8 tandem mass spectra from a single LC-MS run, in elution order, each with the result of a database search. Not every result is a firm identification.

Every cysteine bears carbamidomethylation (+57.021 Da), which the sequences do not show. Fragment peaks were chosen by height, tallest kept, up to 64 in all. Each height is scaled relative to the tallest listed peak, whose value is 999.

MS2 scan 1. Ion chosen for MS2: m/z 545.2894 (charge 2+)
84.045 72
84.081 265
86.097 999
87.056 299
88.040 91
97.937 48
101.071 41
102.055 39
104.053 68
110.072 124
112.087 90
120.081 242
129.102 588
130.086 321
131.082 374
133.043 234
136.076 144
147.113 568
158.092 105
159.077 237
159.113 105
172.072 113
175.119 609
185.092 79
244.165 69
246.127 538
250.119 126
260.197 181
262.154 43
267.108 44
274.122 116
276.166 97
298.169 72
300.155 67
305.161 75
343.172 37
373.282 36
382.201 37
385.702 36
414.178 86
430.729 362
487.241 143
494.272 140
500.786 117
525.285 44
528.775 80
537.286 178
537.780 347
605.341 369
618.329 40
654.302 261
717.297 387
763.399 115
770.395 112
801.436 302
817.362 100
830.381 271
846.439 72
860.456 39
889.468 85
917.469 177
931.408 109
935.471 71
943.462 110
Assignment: RADVCDIIK
Probability: 0.45
Runners-up: none found
Fragment matches: 86.097: immonium L/I | 129.102: y1-H2O | 147.113: y1 | 717.297: b6 | 130.086: y1-NH3 | 830.381: b7 | 84.081: immonium K-NH3 | 133.043: immonium C(cam) | 260.197: y2 | 943.462: b8 | 88.040: immonium D | 112.087: immonium R-NH3 | 343.172: b3 | 373.282: y3

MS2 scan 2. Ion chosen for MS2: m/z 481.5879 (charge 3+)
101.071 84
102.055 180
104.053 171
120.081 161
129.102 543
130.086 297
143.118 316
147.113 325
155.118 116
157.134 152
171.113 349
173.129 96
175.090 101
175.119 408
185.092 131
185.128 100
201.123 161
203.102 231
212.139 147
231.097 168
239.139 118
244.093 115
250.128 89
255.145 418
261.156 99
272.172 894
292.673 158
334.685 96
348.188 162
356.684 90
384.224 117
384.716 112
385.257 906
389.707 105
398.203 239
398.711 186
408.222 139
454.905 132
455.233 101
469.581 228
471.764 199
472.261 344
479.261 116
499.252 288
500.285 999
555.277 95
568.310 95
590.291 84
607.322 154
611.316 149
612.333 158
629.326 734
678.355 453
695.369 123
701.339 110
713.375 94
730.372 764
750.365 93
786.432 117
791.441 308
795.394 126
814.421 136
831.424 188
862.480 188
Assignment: no peptide assigned
Seems to contain ions of: VAIAQAFNK, charge 2, m/z 481.28; its peaks: 147.113: y1 | 171.113: b2 | 261.156: y2 | 408.222: y3 | 479.261: y4 | 607.322: y5 | 678.355: y6 | 791.441: y7 | 862.480: y8

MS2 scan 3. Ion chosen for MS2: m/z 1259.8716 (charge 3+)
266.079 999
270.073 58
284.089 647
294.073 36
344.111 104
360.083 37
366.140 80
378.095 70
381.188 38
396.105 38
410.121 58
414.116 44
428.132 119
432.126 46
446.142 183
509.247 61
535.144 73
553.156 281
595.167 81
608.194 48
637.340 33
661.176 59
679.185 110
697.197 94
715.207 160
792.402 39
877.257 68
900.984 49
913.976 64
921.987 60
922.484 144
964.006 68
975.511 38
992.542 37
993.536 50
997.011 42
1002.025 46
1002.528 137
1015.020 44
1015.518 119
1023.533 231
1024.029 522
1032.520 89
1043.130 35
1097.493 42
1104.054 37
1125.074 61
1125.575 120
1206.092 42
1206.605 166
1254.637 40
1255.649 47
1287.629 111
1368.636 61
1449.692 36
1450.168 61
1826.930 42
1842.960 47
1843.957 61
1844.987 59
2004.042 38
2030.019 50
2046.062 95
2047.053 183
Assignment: no confident match

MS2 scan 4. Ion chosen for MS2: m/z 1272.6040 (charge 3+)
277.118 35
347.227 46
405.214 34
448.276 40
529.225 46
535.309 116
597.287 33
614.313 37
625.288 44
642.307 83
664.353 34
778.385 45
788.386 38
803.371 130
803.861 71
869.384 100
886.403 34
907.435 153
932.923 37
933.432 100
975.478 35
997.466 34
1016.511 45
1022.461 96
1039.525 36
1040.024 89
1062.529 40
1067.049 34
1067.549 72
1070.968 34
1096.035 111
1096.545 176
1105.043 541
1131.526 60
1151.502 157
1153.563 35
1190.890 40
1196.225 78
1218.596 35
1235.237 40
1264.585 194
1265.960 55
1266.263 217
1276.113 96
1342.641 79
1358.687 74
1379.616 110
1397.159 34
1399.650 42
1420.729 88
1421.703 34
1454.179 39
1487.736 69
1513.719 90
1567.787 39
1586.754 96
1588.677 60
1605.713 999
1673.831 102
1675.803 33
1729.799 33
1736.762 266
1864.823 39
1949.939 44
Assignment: unknown

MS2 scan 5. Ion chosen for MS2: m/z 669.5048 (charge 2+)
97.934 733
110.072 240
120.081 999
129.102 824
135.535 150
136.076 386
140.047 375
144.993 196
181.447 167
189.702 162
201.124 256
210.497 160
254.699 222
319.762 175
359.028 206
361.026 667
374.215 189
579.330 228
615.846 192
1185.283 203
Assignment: no reliable match

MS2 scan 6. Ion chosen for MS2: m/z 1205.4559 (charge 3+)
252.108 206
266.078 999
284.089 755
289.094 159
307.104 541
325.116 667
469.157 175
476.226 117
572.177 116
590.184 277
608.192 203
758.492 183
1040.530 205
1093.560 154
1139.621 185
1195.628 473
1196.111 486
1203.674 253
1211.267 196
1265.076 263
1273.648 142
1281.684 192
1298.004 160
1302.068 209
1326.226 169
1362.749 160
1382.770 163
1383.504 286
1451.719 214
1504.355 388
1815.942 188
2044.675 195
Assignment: unidentified

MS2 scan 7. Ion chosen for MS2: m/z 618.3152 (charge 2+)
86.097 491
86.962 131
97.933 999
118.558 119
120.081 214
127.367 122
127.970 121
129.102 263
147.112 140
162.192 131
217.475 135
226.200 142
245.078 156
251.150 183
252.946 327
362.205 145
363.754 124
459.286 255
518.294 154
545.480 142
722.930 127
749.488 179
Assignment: unknown

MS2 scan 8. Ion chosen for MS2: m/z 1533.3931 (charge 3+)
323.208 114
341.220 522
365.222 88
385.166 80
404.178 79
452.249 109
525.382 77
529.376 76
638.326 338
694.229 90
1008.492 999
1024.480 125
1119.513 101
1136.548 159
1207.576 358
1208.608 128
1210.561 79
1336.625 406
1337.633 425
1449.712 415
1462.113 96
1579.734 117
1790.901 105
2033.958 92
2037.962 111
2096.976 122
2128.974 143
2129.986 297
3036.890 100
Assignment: unassigned

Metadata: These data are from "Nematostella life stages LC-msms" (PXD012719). Organism(s): Nematostella vectensis. Peptides were produced with trypsin as the protease. Tandem mass spectra were obtained on Q Exactive by means of HCD fragmentation.